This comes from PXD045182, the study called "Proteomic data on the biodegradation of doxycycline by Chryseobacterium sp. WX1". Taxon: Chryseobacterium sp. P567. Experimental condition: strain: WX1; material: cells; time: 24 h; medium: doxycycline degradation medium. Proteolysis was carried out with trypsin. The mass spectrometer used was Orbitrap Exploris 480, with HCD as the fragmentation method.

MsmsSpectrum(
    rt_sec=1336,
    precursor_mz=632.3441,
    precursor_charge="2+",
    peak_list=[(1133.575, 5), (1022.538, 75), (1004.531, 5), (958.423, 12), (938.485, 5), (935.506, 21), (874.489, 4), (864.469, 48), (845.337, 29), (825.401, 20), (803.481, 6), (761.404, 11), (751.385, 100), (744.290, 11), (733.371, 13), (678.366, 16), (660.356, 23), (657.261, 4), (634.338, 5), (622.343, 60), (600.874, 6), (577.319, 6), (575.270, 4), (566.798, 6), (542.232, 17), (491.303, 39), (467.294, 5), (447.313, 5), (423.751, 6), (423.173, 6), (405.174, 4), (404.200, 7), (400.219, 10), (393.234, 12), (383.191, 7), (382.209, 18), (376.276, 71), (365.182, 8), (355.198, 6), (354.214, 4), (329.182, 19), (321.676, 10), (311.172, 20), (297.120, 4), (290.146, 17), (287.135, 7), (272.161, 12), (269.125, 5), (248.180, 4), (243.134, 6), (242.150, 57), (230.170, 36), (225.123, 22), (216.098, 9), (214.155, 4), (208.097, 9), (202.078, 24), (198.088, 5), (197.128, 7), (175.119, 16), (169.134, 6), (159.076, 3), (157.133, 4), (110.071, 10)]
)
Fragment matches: 376.276 -> y1 +K[TMT6plex], 491.303 -> y2 +D, 622.343 -> y3 +M, 751.385 -> y4 +E, 864.469 -> y5 +I, 935.506 -> y6 +A, 1022.538 -> y7 +S, 242.150 -> b2 +LQ, 329.182 -> b3 +S, 400.219 -> b4 +A, 733.371 -> y4-H2O, 1004.531 -> y7-H2O, 1133.575 -> y8-NH3, 566.798 -> y8-H2O 2+, 225.123 -> b2-NH3, 311.172 -> b3-H2O, 382.209 -> b4-H2O, 383.191 -> b4-NH3, 214.155 -> a2, 159.076 -> internal-SA, 198.088 -> internal-QS-H2O, 216.098 -> internal-QS, 243.134 -> internal-IE, 269.125 -> internal-QSA-H2O, 272.161 -> internal-SAI, 287.135 -> internal-QSA, 230.170 -> whole tag
Putative peptide: LQSAIEMDK[TMT6plex]
Conf.: near certain
Modified residues: a TMT 6/10/11-plex tag on K9; Formula: C51[13C]4H95N12[15N]O18S; Calculated monoisotopic mass: 1262.6743 Da; Mass error: -0.5 ppm; Precursor neutral mass: 1262.674 Da; Order not fixed by the main ion series: L1-Q2